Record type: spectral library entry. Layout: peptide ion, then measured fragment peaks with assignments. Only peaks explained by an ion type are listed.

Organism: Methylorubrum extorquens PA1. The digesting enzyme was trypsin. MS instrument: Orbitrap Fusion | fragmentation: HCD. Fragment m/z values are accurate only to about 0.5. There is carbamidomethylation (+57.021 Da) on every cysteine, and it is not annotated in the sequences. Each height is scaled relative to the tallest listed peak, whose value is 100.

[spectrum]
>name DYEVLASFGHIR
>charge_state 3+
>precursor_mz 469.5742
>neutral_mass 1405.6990
(120.21, 23) imm(F)
(136.12, 33) imm(Y)
(175.03, 10) y1
(213.14, 19) y3(2+)
(251.00, 100) a2
(261.13, 11) b2-H2O
(288.16, 12) y2
(315.24, 9) y5(2+)
(358.86, 15) y6(2+)
(394.43, 16) y7(2+)
(425.25, 6) y3
(450.89, 21) y8(2+)
(463.29, 16) b8(2+)
(482.24, 20) y4
(483.21, 6) y4 iso1
(629.34, 18) y5
(716.50, 34) y6
(787.51, 34) y7
(788.40, 20) y7 iso1
(900.50, 10) y8
(901.64, 7) y8 iso1
Reliability: high

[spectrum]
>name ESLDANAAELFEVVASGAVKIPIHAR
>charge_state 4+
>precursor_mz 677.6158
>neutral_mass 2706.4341
(120.18, 38) imm(F)
(158.13, 8) y1-NH3
(199.12, 11) b2-H2O
(216.99, 7) b2
(427.16, 34) b4-H2O
(496.31, 8) y4
(498.35, 12) b5-H2O
(503.07, 9) y9(2+)
(575.19, 44) y11(2+)
(593.34, 74) y5
(594.50, 17) y5 iso1
(610.59, 83) y12(2+)
(660.13, 100) y13(2+)
(683.27, 23) b7-H2O
(701.40, 13) b7
(706.63, 13) y6
(709.68, 81) y14(2+)
(755.42, 10) b8-NH3 or y22(3+)
(774.22, 87) y15(2+)
(834.70, 23) y7
(835.65, 10) y7 iso1
(847.95, 95) y16(2+)
(884.49, 8) b9-NH3
(901.54, 8) b9
(904.46, 34) y17(2+)
(968.91, 32) y18(2+)
(1004.50, 37) y19(2+) or y9
(1148.81, 11) y11
Reliability: high